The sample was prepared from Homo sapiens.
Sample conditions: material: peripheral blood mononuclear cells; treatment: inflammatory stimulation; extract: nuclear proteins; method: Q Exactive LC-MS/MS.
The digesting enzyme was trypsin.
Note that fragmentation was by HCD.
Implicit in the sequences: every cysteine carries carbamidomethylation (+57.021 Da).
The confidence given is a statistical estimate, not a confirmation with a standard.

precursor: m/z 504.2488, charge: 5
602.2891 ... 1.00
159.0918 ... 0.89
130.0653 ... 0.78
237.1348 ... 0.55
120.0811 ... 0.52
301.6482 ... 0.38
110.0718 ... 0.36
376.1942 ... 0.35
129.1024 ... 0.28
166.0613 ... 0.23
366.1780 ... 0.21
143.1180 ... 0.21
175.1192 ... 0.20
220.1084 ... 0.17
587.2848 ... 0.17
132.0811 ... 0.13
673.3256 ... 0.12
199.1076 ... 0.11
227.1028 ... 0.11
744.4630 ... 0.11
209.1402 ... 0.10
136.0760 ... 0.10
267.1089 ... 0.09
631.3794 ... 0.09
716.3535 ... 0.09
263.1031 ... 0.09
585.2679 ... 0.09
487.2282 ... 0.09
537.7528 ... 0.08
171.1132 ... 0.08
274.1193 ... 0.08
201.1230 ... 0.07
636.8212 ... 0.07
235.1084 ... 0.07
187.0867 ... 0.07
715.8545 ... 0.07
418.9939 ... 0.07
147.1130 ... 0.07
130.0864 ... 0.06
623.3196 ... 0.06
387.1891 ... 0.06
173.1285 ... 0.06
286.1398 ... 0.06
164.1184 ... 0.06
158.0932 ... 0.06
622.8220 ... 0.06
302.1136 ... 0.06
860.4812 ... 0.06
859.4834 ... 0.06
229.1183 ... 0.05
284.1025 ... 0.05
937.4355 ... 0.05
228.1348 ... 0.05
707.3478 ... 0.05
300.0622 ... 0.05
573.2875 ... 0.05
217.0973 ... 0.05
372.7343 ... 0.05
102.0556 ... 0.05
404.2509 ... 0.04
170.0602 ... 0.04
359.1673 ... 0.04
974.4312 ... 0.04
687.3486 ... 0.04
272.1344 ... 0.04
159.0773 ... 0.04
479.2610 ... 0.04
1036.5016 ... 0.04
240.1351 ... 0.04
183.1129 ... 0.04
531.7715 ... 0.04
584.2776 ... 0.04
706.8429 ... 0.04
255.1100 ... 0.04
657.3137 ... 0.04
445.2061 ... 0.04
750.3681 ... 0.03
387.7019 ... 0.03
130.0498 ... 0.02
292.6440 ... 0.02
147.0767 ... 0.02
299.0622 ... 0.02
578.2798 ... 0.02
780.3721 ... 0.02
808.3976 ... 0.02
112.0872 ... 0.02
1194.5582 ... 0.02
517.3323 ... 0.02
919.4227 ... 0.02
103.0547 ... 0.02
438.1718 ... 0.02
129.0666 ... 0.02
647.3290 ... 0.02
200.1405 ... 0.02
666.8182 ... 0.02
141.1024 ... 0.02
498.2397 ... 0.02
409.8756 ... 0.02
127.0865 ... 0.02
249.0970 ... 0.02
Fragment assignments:
175.1192 → y1
376.1942 → y3
602.2891 → y5
301.6482 → y5++
673.3256 → y6
974.4312 → y8
237.1348 → b2
366.1780 → b3
479.2610 → b4
240.1351 → b4++
587.2848 → b10++
636.8212 → b11++
687.3486 → b12++
715.8545 → b13++
158.0932 → y1-NH3
272.1344 → y2-NH3
359.1673 → y3-NH3
487.2282 → y4-H2O
584.2776 → y5-H2O
585.2679 → y5-NH3
292.6440 → y5-H2O++
578.2798 → b10-H2O++
706.8429 → b13-H2O++
707.3478 → b13-NH3++
209.1402 → a2
143.1180 → GI-CO internal
159.0773 → TG internal
171.1132 → GI internal
173.1285 → VT-CO internal
183.1129 → VT-H2O internal
199.1076 → PE-CO internal
200.1405 → QV-CO internal
201.1230 → VT internal
227.1028 → PE internal
228.1348 → QV internal
229.1183 → ID internal
249.0970 → HE-H2O internal
267.1089 → HE internal
274.1193 → DW-CO internal
286.1398 → GID internal
302.1136 → DW internal
387.1891 → TGID internal
438.1718 → HN[+0.9840]GQ internal
102.0556 → imm(E)
110.0718 → imm(H)
112.0872 → imm(R-NH3)
159.0918 → imm(W)
716.3535 → b13++ isotope
Shortlist:
#1 VHELKEHN[+0.9840]GQVTGIDWAPESNR	good, 90%
#2 VHELKEHNGQ[+0.9840]VTGIDWAPESNR	speculative, 10%
Positional isomers that this scan does not fully resolve.
Chemical formula: C108H165N33O37
Precursor mass error: +1.3 ppm
Explained intensity: 61%
Cleavages seen: 12 of 21
Protein's organism: Homo sapiens
Order taken from the database: V1-H2, K5-Q10, D15-W16, P18-E19, S20-N21